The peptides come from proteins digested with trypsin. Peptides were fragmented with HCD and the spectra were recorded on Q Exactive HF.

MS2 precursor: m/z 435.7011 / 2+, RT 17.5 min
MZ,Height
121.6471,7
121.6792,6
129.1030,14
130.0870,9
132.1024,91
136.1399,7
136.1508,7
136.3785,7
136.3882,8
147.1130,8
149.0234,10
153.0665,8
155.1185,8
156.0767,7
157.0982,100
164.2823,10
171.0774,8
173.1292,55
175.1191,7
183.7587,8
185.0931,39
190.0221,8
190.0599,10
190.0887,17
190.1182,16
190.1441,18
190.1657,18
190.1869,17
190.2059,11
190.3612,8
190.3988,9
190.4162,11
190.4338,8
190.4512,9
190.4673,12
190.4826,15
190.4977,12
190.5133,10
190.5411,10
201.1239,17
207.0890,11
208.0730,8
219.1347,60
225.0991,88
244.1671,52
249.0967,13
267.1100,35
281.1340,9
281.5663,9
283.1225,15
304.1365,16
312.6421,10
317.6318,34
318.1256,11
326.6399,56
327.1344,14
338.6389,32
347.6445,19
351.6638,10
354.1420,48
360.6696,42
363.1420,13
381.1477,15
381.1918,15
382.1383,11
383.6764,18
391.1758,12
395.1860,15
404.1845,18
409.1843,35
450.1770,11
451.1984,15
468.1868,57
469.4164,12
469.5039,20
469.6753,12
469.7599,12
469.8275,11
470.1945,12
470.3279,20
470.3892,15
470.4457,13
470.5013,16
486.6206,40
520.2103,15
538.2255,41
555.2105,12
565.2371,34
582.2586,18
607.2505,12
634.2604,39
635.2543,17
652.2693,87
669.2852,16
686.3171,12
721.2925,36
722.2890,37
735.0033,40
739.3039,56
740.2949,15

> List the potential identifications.
SPSHENSI - 90%

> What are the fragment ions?
y1 = 132.1024, a2 = 157.0982, b2 = 185.0931, y2-H2O = 201.1239, y2 = 219.1347, b6-H2O^2 = 317.6318, b6-NH3^2 = 318.1256, b6^2 = 326.6399, SHE internal = 354.1420, a4 = 381.1918, y7-NH3^2 = 383.6764, b4-H2O = 391.1758, b4 = 409.1843, PSHE internal = 451.1984, SHEN internal = 468.1868, b5-H2O = 520.2103, b5 = 538.2255, PSHEN internal = 565.2371, y5-NH3 = 582.2586, b6-H2O = 634.2604, b6 = 652.2693, y6-NH3 = 669.2852, y6 = 686.3171, b7-H2O = 721.2925, b7 = 739.3039

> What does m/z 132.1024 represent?
Assignment for m/z 132.1024: y1, i.e. the last residue (I), charge 1+.

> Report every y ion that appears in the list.
y1, y2 and y6.

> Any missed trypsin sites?
It has none.